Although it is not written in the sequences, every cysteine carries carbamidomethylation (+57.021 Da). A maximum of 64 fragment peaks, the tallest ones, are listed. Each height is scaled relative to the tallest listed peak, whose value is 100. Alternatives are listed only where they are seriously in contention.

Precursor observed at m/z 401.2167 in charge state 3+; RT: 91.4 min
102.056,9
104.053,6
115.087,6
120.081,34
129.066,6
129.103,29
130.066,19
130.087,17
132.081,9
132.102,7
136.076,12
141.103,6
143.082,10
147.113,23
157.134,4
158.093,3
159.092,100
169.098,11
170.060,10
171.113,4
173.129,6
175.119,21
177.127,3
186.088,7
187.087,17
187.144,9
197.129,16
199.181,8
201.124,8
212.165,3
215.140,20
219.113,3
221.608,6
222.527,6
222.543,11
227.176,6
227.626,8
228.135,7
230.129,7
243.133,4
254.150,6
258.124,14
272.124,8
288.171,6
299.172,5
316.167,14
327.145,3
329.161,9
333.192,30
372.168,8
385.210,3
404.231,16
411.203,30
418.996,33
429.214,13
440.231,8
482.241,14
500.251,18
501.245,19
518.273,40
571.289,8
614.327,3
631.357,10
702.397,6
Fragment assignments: 147.113 (y1 +K), 333.192 (y2 +W), 404.231 (y3 +A), 518.273 (y4 +N), 631.357 (y5 +L), 702.397 (y6 +A), 243.133 (b2 +EL), 429.214 (b3 +W), 500.251 (b4 +A), 571.289 (b5 +A), 129.103 (y1-H2O), 130.087 (y1-NH3), 316.167 (y2-NH3), 501.245 (y4-NH3), 614.327 (y5-NH3), 411.203 (b3-H2O), 482.241 (b4-H2O), 102.056 (a1), 215.140 (a2), 115.087 (AA-CO internal), 143.082 (AA internal), 158.093 (NA-CO internal), 186.088 (NA internal), 228.135 (LN internal), 230.129 (WA-CO internal), 258.124 (WA internal), 299.172 (ALN internal), 329.161 (WAA internal), 372.168 (NAW internal), 159.092 (Imm-W)
Leading candidate: ELWAALNAWK
ID confidence: very strong
Modified residues: none
Precursor mass error: -0.7 ppm
Matched intensity: 60%
Bonds covered: 8 of 9
Protein's organism: Homo sapiens
Measured neutral mass: 1200.628 Da
Stretches of unproven order: E1-L2

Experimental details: Organism: Homo sapiens. Conditions of this sample: material: bladder tissue; method: LC-MS/MS, Q Exactive HF. Proteins were proteolysed with trypsin. The method of fragmentation was HCD.